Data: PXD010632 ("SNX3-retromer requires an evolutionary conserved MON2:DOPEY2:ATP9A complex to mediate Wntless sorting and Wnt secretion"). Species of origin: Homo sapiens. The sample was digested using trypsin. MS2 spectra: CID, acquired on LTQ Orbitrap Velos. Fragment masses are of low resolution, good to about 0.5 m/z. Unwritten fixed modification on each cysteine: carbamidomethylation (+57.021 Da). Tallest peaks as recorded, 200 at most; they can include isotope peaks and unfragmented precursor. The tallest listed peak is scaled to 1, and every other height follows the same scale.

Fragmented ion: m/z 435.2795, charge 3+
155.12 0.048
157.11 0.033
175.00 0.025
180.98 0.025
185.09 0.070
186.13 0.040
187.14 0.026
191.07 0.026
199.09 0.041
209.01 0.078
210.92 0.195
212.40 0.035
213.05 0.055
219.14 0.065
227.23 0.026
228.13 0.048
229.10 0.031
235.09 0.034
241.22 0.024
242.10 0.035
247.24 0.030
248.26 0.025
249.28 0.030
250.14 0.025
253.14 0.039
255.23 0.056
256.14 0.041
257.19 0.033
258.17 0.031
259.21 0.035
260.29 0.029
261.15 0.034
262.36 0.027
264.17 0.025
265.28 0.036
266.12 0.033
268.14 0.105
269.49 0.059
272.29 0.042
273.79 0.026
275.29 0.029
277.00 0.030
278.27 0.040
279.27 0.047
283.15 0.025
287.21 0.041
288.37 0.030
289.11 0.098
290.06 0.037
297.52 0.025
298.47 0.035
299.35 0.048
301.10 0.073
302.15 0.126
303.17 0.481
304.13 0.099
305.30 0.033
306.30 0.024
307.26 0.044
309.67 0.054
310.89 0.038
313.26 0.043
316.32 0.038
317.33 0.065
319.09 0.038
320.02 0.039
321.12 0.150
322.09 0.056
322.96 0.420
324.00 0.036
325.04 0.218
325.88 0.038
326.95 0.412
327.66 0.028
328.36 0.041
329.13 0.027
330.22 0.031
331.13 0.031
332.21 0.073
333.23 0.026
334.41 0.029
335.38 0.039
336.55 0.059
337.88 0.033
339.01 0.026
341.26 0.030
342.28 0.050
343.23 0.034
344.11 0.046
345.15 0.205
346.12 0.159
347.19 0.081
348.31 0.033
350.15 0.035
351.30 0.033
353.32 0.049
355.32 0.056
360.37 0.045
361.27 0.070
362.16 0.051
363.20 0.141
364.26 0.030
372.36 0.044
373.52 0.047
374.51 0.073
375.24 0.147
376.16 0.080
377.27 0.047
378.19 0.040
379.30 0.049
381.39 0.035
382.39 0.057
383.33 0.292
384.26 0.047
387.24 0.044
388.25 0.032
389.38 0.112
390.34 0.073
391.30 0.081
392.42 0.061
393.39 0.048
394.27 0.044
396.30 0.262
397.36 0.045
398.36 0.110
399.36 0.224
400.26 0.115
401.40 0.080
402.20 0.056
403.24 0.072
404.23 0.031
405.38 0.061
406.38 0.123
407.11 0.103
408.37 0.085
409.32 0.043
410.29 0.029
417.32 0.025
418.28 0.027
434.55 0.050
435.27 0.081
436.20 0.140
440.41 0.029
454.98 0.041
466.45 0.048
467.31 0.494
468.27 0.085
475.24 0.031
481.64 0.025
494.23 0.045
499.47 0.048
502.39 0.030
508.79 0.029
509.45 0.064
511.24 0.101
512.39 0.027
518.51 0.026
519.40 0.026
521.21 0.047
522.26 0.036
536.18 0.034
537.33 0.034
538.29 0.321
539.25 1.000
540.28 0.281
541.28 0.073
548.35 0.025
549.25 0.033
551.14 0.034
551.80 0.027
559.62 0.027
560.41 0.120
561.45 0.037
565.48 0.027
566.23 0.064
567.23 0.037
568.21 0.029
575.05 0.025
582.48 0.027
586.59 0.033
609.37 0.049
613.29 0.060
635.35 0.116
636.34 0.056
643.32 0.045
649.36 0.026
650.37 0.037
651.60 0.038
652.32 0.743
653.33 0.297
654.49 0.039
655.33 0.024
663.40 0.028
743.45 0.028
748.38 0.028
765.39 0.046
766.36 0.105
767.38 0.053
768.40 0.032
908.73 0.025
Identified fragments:
b6	539.25
y6 or b7	652.32
y4	467.31
b7++ or y6++	326.95
y5	538.29
y7++	383.33
b6 isotope	540.28
y3	396.30
y11++	560.41
b8	766.36
b11++	511.24
y4 isotope	468.27
b2	185.09
b8 isotope	767.38
y1	155.12
y3 isotope	397.36
y2	283.15
Ranking:
1. LAAVALINAAIQK[Label:13C(6)15N(2)] | confident
Modifications: a heavy SILAC label on K13 | Theoretical neutral mass: 1302.8115 Da | Intensity explained: 30% | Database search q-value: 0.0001 | Source protein: Ras GTPase-activating-like protein IQGAP1 (IQGAP1, P46940) | Taxon: Homo sapiens | Precursor neutral mass: 1302.817 Da | Order taken from the database: L1-A2, A3-L6, I7-N8